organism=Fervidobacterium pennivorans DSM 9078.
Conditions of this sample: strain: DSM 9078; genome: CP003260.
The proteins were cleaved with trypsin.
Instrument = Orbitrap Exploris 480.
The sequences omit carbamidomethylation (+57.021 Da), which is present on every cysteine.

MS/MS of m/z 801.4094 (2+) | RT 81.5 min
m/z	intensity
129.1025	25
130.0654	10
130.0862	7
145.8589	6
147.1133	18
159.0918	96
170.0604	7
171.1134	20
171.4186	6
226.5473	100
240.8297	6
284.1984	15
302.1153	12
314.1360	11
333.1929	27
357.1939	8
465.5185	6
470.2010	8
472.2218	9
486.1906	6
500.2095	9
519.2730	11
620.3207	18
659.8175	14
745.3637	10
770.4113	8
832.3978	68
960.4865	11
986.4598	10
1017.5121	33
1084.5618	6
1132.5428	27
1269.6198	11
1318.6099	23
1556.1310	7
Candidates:
- IGLWDGKPDTWWK (0.50)
- LGLWDGKPDTWWK (0.50)
The sequence fits with Ile and with Leu.
Matched peaks for the first candidate:
- 129.1025: y(1)-H2O+
- 130.0862: y(1)-NH3+
- 147.1133: y(1)+
- 159.0918: immonium W
- 171.1134: b(2)+
- 284.1984: b(3)+
- 302.1153: int(WD)
- 314.1360: int(PDT)
- 333.1929: y(2)+
- 357.1939: int(GLW)
- 472.2218: int(GLWD)
- 519.2730: y(3)+
- 620.3207: y(4)+
- 659.8175: y(10)++
- 770.4113: b(7)+
- 832.3978: y(6)+
- 960.4865: y(7)+
- 1017.5121: y(8)+
- 1132.5428: y(9)+
- 1269.6198: b(11)+
- 1318.6099: y(10)+